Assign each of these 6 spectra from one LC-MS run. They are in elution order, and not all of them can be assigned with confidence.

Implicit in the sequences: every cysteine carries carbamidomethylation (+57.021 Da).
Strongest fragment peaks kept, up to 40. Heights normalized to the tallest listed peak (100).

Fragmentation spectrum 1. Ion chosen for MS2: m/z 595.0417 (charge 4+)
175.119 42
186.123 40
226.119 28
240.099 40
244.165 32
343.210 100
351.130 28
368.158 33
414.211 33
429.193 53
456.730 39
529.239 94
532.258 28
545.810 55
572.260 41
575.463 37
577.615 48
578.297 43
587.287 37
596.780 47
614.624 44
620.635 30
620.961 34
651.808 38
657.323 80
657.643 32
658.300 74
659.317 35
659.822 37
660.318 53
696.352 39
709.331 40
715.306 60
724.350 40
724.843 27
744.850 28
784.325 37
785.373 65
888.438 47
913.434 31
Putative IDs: {"LREEEQQQQQQQQQQQHR": 0.90}
Modifications: none; Cleavages seen: 6 of 17; Protein match: Inner nuclear membrane protein Man1 (Lemd3, Q9WU40); Position in protein: 47-64; Order not shown by the fragments: L1-E3, Q14-H17
Peaks accounted for: 175.119 (y1), 532.258 (y8-NH3 2+), 657.323 (b5), 660.318 (y15 3+), 696.352 (y5), 724.350 (y11-NH3 2+), 785.373 (b6), 913.434 (b7)

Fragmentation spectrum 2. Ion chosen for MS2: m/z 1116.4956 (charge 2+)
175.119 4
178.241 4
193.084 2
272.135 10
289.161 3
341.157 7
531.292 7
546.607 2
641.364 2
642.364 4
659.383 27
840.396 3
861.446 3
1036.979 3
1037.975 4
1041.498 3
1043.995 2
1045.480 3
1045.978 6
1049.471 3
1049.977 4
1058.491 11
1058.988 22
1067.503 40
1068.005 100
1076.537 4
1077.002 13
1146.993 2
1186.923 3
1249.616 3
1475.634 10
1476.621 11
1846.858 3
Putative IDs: {"RDS[Phospho]SESQLASTESDKPTTGR": 0.55, "RDSSES[Phospho]QLASTESDKPTTGR": 0.15, "RDSS[Phospho]ESQLASTESDKPTTGR": 0.15}
Localization is not certain.
Protein match: Protein ARK2N (Ark2n, Q8BH50); Position in protein: 64-83
Peaks accounted for for the first candidate: 175.119 (y1), 272.135 (b2), 341.157 (b3-H3PO4), 531.292 (y5), 641.364 (y6-H2O), 642.364 (y6-NH3), 659.383 (y6), 861.446 (y8), 1067.503 (precursor-H3PO4 2+), 1068.005 (precursor-H3PO4 2+ 13C), 1249.616 (y12), 1475.634 (b14-H3PO4)

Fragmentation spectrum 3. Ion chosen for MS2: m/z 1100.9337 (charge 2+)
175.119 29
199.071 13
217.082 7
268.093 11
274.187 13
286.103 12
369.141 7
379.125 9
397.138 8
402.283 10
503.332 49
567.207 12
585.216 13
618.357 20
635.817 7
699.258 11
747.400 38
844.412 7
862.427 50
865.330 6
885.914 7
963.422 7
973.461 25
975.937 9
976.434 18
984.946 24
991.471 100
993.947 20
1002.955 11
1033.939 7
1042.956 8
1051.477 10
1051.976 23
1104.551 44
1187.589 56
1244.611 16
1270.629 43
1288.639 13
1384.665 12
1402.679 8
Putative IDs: {"ESS[Phospho]ESTNTT[Phospho]IEDEDTKVR": 0.50, "ESSES[Phospho]TNTT[Phospho]IEDEDTKVR": 0.25, "ESSEST[Phospho]NTT[Phospho]IEDEDTKVR": 0.10, "ES[Phospho]SESTNTT[Phospho]IEDEDTKVR": 0.05}
Localization is not certain.
Protein match: Calcium/calmodulin-dependent protein kinase type II subunit alpha (Camk2a, P11798); Position in protein: 329-346
Peaks accounted for for the first candidate: 175.119 (y1), 199.071 (b2-H2O), 217.082 (b2), 274.187 (y2), 286.103 (b3-H3PO4), 402.283 (y3), 503.332 (y4), 618.357 (y5), 747.400 (y6), 844.412 (y7-H2O), 862.427 (y7), 973.461 (y8-H2O), 991.471 (y8), 1104.551 (y9), 1187.589 (y10-H3PO4), 1288.639 (y11-H3PO4), 1402.679 (y12-H3PO4)

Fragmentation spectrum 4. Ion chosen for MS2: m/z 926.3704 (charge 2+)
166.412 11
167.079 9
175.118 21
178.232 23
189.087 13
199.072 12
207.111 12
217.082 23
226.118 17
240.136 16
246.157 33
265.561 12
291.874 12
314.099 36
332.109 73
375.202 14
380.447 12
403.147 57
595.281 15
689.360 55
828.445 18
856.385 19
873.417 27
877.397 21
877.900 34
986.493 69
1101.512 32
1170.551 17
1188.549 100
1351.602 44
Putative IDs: {"DTDAYSDLS[Phospho]DGEKEAR": 0.99}
Modifications: phosphorylation on S9; Cleavages seen: 7 of 15; Protein match: Protein FAM131B (Fam131b, Q3TY60); Position in protein: 109-124; Order not shown by the fragments: D1-T2, Y5-D10, G11-K13
Peaks accounted for: 175.118 (y1), 189.087 (a2), 199.072 (b2-H2O), 217.082 (b2), 246.157 (y2), 314.099 (b3-H2O), 332.109 (b3), 375.202 (y3), 403.147 (b4), 689.360 (y6), 873.417 (y8-H3PO4), 986.493 (y9-H3PO4), 1101.512 (y10-H3PO4), 1188.549 (y11-H3PO4), 1351.602 (y12-H3PO4)

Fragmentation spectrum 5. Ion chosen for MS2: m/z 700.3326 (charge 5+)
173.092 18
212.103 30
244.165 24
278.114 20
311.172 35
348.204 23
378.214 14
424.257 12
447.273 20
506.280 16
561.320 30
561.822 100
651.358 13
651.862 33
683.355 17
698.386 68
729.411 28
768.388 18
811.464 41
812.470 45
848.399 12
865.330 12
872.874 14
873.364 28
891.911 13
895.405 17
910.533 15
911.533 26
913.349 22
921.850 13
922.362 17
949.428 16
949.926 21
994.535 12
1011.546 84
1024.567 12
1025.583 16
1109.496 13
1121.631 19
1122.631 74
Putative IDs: {"QMSDRRENDMS[Phospho]PSNNVVPIHVPPTTENKPK": 0.45, "QMSDRRENDMSPS[Phospho]NNVVPIHVPPTTENKPK": 0.05, "QMS[Phospho]DRRENDMSPSNNVVPIHVPPTTENKPK": 0.05}
Localization is not certain.
Peaks accounted for for the first candidate: 244.165 (y2), 348.204 (int PIH), 447.273 (int VPIH), 506.280 (y9 2+), 698.386 (y6-H2O), 729.411 (y13 2+), 872.874 (b15-H3PO4 2+), 913.349 (b15-NH3 2+), 921.850 (b15 2+), 994.535 (y9-NH3), 1011.546 (y9)

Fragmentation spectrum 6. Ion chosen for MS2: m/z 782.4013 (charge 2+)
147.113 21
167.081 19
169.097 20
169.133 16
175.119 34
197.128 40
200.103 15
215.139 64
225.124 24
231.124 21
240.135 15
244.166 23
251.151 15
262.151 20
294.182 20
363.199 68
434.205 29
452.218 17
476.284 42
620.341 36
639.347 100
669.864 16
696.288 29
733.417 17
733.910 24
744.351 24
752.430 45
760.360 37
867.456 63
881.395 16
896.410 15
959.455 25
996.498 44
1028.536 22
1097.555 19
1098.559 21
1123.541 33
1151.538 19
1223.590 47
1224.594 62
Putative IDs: {"KHIS[Phospho]PVQALSEFK": 0.55, "MVIPRLGTM[Oxidation]AESSR": 0.05}
The fragments do not clearly separate these candidates.
Peaks accounted for for the first candidate: 147.113 (y1), 294.182 (y2), 733.417 (precursor-H3PO4 2+)

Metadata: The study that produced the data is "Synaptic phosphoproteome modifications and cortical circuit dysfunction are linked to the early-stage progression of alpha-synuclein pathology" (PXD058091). The analysed material came from Mus musculus. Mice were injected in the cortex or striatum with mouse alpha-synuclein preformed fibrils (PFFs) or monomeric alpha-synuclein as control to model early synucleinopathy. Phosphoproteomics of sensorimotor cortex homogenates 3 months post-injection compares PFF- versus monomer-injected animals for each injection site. Experimental condition: strain: C57; material: sensorimotor cortex homogenate; treatment: monomeric alpha-synuclein (control); time: 3 months post-injection; extract: phosphopeptide enrichment (PolyMAC). The enzyme used for digestion was trypsin. Tandem mass spectra were obtained on Orbitrap Fusion Lumos by means of HCD fragmentation.